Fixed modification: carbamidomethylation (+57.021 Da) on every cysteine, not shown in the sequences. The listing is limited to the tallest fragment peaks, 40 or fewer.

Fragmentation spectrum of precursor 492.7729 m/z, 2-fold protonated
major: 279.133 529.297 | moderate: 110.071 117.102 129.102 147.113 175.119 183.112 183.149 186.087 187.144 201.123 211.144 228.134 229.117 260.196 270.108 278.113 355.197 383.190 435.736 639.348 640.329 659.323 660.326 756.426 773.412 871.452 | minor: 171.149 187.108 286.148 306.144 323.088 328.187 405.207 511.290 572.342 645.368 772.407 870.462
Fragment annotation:
147.11 → y1 +K
260.20 → y2 +L
529.30 → y5 +PGD
756.43 → y7 +VQ
871.45 → y8 +D
229.12 → b2 +LD
328.19 → b3 +V
129.10 → y1-H2O
511.29 → y5-H2O
639.35 → y6-H2O
640.33 → y6-NH3
201.12 → a2
270.11 → internal PGD
383.19 → internal PGDL
Top candidate: LDVQPGDLK (99%)
Modifications: none; Formula: C43H73N11O15; Monoisotopic mass: 983.5288 Da; Error: +2.5 ppm; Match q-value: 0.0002; Measured neutral mass: 983.531 Da

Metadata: Protease used: trypsin. Spectra were recorded on Q Exactive using HCD fragmentation.